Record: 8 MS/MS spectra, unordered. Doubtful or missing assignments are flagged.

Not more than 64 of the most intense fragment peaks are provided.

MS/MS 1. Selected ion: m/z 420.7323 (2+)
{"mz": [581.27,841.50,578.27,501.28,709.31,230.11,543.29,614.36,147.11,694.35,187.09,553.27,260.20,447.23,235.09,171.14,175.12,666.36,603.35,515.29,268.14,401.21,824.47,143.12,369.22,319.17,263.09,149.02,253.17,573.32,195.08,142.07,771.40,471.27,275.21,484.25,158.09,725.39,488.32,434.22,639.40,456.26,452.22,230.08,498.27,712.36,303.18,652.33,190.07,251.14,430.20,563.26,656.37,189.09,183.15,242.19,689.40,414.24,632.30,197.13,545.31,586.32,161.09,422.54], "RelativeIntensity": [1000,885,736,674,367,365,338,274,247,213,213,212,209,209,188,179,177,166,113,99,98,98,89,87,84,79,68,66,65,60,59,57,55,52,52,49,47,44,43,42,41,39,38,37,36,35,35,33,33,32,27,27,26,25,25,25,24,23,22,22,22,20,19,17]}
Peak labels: 147.11 -> y1; 260.20 -> y2; 573.32 -> y5; 268.14 -> b2; 452.22 -> b4; 581.27 -> b5; 694.35 -> b6; 242.19 -> y2-H2O; 434.22 -> b4-H2O; 563.26 -> b5-H2O; 553.27 -> a5; 666.36 -> a6
Possible sequences: {"(-17.03)-QRPSEIK": "40%"}

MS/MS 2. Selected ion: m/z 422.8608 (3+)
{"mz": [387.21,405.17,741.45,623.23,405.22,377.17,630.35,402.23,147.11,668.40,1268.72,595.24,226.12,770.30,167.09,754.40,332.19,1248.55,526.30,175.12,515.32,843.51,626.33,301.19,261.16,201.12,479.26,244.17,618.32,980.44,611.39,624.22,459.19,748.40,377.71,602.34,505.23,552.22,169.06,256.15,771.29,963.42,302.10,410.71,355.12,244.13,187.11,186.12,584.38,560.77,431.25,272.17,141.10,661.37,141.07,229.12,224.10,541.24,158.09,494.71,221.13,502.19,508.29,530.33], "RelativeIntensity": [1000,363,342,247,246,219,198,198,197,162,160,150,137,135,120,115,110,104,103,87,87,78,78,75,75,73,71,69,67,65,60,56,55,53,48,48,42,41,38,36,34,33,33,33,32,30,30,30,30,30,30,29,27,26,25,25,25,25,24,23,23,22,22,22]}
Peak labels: no ion series assigned
Possible sequences: no peptide assigned

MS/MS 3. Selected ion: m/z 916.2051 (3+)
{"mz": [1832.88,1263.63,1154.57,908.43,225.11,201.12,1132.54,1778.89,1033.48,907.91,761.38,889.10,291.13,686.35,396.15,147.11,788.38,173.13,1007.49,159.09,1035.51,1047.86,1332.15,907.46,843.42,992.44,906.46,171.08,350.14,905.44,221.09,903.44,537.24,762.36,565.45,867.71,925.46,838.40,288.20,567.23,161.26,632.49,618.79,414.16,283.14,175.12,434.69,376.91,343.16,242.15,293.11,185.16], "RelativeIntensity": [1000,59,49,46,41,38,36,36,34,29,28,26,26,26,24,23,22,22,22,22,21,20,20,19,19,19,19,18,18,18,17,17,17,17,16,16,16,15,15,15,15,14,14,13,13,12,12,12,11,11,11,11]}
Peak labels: no ion series assigned
Possible sequences: no peptide assigned

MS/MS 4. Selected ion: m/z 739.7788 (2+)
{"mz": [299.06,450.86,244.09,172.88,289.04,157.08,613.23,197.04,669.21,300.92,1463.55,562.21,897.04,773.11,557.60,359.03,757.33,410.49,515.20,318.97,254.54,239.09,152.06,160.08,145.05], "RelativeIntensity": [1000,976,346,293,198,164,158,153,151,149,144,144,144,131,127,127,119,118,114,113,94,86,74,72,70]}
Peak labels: no ion series assigned
Possible sequences: none found

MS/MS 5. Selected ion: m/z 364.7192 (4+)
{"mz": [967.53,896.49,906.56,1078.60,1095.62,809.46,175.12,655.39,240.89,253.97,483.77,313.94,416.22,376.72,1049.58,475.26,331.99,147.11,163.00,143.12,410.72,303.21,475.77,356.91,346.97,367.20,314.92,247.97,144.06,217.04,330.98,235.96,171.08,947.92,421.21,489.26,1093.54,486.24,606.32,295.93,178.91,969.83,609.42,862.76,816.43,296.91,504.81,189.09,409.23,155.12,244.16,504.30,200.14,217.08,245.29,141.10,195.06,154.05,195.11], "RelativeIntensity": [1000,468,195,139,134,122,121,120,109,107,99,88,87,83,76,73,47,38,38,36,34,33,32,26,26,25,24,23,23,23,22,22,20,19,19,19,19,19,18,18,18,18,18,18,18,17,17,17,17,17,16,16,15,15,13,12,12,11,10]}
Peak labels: no ion series assigned
Possible sequences: not identified

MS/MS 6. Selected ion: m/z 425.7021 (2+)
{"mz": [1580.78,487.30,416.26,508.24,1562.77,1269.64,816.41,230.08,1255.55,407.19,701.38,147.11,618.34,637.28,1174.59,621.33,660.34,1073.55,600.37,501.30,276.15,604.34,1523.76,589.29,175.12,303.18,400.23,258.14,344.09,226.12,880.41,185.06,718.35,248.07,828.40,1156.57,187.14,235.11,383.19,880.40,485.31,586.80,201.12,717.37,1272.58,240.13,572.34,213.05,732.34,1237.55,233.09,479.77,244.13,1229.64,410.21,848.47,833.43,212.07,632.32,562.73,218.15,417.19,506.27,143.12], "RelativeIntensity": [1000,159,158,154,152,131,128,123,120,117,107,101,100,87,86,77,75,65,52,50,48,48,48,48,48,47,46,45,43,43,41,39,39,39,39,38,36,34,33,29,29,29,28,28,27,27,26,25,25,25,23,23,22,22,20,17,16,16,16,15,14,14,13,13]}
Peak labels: no ion series assigned
Possible sequences: unassigned

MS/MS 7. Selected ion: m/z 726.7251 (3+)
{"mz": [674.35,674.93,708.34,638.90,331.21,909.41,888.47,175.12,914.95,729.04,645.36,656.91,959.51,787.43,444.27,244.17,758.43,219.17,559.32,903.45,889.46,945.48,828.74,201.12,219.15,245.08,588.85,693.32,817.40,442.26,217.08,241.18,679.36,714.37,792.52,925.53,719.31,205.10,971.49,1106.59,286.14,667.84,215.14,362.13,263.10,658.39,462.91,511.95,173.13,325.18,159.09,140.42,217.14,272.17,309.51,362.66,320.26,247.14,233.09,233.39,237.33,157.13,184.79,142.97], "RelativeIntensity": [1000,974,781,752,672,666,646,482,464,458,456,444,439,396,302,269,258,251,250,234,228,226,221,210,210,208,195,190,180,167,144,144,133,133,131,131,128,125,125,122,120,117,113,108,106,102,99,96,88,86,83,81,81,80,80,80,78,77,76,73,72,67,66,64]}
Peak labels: 175.12 -> y1; 331.21 -> y3; 559.32 -> y5; 674.35 -> y6; 787.43 -> y7; 888.47 -> y8; 959.51 -> y9; 1106.59 -> y10; 247.14 -> b2; 219.15 -> a2; 286.14 -> internal IDG
Possible sequences: {"VFMKPGLPTTFATLDIDGVR": "90%"}

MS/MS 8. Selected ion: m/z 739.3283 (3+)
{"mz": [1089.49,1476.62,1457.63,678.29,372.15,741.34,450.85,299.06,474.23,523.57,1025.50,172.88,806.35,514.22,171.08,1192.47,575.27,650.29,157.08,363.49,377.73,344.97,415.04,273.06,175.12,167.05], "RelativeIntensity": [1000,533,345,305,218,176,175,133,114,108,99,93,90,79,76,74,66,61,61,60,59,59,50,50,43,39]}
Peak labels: no ion series assigned
Possible sequences: unassigned

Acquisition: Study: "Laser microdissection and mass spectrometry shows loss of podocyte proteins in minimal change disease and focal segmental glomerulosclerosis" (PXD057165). Organism of origin: Homo sapiens. Observational proteomic study comparing podocyte proteins in laser-microdissected glomeruli from kidney biopsies of adults with minimal change disease and primary focal segmental glomerulosclerosis against membranous nephropathy (proteinuric control) and time-zero kidney transplant biopsies (nonproteinuric control). Each case was processed and analysed separately by label-free LC-MS/MS. Proteolysis was carried out with trypsin. Which instrument? Q Exactive.